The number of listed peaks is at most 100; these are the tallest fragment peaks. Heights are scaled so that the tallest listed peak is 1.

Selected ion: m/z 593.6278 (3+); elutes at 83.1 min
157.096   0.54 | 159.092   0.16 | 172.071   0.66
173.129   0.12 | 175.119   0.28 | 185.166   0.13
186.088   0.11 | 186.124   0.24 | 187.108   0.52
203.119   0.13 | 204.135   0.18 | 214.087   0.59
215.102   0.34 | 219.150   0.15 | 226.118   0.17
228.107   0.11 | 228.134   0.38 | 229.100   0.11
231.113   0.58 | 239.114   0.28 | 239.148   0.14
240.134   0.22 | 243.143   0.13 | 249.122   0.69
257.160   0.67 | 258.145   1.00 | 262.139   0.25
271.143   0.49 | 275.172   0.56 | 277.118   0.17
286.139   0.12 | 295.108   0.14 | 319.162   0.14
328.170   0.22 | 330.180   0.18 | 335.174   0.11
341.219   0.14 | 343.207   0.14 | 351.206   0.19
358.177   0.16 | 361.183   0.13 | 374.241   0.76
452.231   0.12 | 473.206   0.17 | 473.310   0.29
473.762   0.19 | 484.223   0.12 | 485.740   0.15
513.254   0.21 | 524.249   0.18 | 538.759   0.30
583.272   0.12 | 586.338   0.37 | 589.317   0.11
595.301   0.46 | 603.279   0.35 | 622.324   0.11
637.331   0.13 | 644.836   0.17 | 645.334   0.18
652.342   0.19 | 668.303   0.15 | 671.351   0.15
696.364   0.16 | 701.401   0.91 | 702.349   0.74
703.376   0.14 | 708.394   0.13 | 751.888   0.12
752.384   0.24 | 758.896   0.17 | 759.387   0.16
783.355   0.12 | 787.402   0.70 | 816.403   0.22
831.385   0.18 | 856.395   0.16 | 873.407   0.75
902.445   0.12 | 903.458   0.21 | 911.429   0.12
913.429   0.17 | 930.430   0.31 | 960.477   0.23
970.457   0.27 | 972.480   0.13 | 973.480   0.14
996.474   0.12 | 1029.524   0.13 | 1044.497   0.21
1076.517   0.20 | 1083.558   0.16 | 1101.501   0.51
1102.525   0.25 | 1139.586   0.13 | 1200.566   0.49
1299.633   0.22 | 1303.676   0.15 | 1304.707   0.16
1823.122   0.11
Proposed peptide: EFVDVLGDRPNQFDK
Estimated confidence: 90%
Mods: none; Elemental formula: C79H119N21O26; Theoretical neutral mass: 1777.8635 Da; Matched intensity: 14%; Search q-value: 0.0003; From protein: Malate synthase (aceB, Q1LNK3); Position in protein: 376-390; Neutral mass: 1777.862 Da
Fragment matches:
ion	m/z
y2	262.139
y9	1076.517
y9++	538.759
y10++	595.301
y11++	644.836
y12++	702.349
y13++	751.888
b2	277.118
b3-H2O	358.177
b4-H2O	473.206
a2	249.122
y11++ iso1	645.334

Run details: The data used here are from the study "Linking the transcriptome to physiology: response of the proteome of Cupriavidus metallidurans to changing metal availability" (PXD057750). Species: Cupriavidus metallidurans CH34. Sample details: medium: Tris-buffered mineral salt medium with sodium gluconate. Protease: trypsin. Instrument: Orbitrap Exploris 480; fragmentation: HCD.